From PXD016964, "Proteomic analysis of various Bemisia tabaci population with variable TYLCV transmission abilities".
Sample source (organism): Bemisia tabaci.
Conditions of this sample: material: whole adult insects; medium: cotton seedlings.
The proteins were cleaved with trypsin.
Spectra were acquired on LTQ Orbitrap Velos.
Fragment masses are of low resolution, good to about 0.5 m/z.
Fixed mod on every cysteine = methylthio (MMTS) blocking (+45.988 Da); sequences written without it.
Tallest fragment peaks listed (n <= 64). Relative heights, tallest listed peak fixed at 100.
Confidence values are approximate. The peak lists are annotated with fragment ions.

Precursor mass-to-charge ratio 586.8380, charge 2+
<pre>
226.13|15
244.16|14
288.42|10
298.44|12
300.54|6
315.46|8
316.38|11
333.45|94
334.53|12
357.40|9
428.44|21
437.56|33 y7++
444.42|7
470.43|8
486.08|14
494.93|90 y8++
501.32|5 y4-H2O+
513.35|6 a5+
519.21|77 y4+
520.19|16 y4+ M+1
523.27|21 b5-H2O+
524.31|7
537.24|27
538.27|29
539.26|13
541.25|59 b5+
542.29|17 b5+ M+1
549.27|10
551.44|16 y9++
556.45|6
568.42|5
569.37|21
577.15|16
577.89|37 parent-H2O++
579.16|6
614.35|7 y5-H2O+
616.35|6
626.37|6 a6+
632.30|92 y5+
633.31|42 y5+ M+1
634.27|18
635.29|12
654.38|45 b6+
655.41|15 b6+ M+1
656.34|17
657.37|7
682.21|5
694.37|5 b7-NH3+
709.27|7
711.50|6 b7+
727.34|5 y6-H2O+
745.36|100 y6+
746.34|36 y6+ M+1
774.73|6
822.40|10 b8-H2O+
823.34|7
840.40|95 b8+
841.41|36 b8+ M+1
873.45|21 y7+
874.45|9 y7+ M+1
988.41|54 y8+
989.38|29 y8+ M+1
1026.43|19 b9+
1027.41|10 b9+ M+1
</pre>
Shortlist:
- AIDKIIGEWK, 99%
Modifications: none; Error: +1.1 ppm; Bond coverage: 9 of 9; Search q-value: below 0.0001; From protein: Myosin heavy chain, muscle (BEMITA_LOCUS1370, A0A9P0A0Z4); Organism: Bemisia tabaci; Precursor neutral mass: 1171.661 Da; Order not shown by the fragments: none